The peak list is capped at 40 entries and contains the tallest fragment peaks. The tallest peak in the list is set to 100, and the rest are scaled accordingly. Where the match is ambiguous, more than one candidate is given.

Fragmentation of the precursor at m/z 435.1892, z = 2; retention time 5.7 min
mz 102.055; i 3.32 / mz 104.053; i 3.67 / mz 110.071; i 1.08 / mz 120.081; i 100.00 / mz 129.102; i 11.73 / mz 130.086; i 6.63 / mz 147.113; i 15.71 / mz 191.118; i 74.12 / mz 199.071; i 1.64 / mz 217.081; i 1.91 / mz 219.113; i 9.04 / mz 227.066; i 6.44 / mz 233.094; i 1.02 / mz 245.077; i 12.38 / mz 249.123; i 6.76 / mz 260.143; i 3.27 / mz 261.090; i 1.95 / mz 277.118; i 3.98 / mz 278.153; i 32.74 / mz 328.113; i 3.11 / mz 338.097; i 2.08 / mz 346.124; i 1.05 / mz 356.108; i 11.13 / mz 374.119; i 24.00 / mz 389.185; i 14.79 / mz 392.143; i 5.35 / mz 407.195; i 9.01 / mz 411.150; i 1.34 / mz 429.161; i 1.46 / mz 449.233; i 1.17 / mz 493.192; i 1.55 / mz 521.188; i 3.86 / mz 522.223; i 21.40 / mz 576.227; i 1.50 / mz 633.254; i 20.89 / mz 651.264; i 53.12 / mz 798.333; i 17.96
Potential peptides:
1. AFEDEMK, 0.99
Calculated mass: 868.3637 Da | Mass error: +0.2 ppm | Share of listed intensity explained: 97% | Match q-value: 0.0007 | Observed mass: 868.364 Da
Annotation: imm. E (102.055); imm. M (104.053); imm. F (120.081); y1-H2O (129.102); y1-NH3 (130.086); y1 (147.113); a2 (191.118); int(ED-CO) (217.081); b2 (219.113); int(ED-H2O) (227.066); int(EM-CO) (233.094); int(ED) (245.077); int(FE-CO) (249.123); y2-H2O (260.143); int(EM) (261.090); int(FE) (277.118); y2 (278.153); int(EDE-H2O) (356.108); int(EDE) (374.119); y3-H2O (389.185); int(FED) (392.143); y3 (407.195); int(FEDE) (521.188); y4 (522.223); y5-H2O (633.254); y5 (651.264); y6 (798.333)

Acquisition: Conditions of this sample: material: cells. Digestion protease: trypsin. The instrument was Orbitrap Fusion Lumos.